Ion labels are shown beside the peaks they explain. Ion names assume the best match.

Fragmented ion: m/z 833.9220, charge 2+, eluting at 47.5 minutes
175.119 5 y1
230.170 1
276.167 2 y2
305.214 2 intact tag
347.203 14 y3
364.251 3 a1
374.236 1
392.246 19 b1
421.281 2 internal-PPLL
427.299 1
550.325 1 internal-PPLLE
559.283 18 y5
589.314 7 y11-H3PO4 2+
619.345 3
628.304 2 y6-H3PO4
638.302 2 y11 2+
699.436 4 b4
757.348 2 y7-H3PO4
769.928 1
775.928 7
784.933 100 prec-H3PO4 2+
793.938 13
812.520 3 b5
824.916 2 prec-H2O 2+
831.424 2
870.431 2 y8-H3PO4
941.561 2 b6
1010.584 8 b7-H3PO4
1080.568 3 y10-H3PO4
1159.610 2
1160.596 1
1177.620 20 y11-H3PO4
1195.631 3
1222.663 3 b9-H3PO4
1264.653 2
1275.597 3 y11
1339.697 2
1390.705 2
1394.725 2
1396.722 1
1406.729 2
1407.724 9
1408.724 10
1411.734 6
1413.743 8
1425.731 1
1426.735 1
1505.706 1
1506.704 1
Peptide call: [TMTpro]-SPPLLES[Phospho]PDATR, near certain
Theoretical neutral mass: 1665.8300 Da | Precursor mass error: -0.3 ppm | Explained intensity: 73% | Protein match: Sorting nexin-17 (SNX17, Q15036) | Location: 415-426 | Species: Homo sapiens

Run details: organism=Homo sapiens. Sample conditions: run type: fraction series; extract: Fe-NTA phosphopeptide enrichment; fraction: 2. The proteins were cleaved with trypsin. The instrument in this experiment was Orbitrap Ascend; ions were fragmented by HCD.